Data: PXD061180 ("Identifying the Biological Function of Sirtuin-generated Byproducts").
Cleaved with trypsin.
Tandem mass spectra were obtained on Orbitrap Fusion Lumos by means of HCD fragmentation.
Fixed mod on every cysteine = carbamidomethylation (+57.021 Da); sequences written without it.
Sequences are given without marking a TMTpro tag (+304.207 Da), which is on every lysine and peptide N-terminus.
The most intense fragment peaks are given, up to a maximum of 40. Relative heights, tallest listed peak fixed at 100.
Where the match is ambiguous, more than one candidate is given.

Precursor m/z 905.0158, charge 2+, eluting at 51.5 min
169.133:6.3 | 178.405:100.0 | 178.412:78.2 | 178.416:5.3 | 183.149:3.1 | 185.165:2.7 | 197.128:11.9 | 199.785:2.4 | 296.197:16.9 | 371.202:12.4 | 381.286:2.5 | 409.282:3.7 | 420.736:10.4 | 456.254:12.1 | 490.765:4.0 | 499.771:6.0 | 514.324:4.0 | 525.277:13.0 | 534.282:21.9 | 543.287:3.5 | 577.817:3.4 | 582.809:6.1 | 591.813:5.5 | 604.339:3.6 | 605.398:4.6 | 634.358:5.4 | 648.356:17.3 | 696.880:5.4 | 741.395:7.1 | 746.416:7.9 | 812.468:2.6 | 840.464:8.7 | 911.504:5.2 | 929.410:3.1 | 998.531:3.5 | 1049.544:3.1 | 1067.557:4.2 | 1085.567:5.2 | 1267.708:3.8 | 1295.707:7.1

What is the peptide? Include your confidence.
NGQHVASSPIPVVIS
Estimated probability: 0.99
Lower-ranked matches: none

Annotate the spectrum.
296.20 int. PVV | 409.28 int. IPVV | 490.77 b7-H2O++ | 499.77 b7++ | 514.32 y5 | 534.28 b8-H2O++ | 543.29 b8++ | 582.81 b9-H2O++ | 591.81 b9++ | 604.34 b3 | 648.36 b10++ | 696.88 b11++ | 741.40 b4 | 746.42 b12++ | 812.47 a5 | 840.46 b5 | 911.50 b6 | 998.53 b7 | 1067.56 b8-H2O | 1085.57 b8 | 1267.71 a10 | 1295.71 b10

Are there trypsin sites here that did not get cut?
No site was missed.

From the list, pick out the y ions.
y5.